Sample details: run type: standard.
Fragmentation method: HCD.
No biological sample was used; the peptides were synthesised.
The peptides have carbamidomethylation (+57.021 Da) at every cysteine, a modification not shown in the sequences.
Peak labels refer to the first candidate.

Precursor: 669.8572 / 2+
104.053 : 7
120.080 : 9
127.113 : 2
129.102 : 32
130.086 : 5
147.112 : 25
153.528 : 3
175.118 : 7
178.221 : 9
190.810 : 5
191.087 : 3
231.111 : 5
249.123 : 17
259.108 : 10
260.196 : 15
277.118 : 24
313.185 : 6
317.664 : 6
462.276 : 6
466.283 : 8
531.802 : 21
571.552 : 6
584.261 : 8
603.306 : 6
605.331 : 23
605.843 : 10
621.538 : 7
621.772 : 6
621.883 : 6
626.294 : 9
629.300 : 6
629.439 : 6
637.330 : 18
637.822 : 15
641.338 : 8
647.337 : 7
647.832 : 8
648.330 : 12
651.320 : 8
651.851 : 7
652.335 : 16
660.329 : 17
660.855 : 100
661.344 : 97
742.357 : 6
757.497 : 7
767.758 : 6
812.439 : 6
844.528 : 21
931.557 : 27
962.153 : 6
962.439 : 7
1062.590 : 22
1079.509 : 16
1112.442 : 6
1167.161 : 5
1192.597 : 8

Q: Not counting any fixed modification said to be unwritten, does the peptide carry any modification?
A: Nope.

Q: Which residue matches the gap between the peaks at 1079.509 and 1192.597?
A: The gap amounts to 113.088; the matching residue is leucine or isoleucine (L/I) at residue mass 113.084.

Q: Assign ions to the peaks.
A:
- 147.112: y1 +K
- 260.196: y2 +I
- 629.439: y6
- 757.497: y7 +Q
- 844.528: y8 +S
- 931.557: y9 +S
- 466.283: y9++
- 1062.590: y10 +M
- 531.802: y10++
- 605.331: y11++ +F
- 277.118: b2 +EF
- 1079.509: b10
- 1192.597: b11 +I
- 129.102: y1-H2O
- 130.086: y1-NH3
- 259.108: b2-H2O
- 962.439: b9-H2O
- 249.123: a2
- 660.855: precursor-H2O++
- 661.344: precursor-NH3++
- 104.053: imm(M)
- 120.080: imm(F)

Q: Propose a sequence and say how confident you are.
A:
1) EFMSSQAKAVIK 99%

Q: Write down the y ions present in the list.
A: y1, y2, y6, y7, y8, y9, y10 and y11.

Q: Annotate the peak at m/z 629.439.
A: m/z 629.439 is y6: the last 6 residues (AKAVIK), charge 1+.